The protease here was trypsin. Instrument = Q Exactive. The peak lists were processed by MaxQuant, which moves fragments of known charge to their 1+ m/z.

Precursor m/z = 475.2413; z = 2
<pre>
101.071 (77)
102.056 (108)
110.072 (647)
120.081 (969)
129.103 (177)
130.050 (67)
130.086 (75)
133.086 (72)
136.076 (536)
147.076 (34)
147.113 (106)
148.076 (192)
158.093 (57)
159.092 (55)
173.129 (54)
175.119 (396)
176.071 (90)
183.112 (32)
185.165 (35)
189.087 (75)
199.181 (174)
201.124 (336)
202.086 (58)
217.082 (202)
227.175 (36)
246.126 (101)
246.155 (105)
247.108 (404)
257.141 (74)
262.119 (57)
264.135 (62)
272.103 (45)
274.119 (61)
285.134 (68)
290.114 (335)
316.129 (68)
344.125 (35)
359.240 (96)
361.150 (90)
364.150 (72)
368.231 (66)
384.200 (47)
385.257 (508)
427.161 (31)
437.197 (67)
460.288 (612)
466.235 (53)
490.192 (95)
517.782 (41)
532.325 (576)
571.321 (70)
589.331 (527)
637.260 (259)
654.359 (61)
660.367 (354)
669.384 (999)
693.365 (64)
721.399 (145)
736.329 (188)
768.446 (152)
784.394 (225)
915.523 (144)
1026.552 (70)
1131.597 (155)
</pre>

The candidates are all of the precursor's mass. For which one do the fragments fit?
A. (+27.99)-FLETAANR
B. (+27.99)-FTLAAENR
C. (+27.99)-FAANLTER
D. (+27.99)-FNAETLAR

D, sequence (+27.99)-FNAETLAR. Match counts for b and y ions: 2 for A, 2 for B, 3 for C and 10 for D.

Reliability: 85%
Identified fragments: 102.056 [imm. E]; 120.081 [imm. F]; 148.076 [a1]; 158.093 [y1-17]; 175.119 [y1]; 176.071 [b1]; 246.155 [y2]; 262.119 [a2]; 272.103 [b2-18]; 290.114 [b2]; 344.125 [b3-17]; 359.240 [y3]; 361.150 [b3]; 460.288 [y4]; 466.235 [precursor-18(2+)]; 490.192 [b4]; 571.321 [y5-18]; 589.331 [y5]; 660.367 [y6]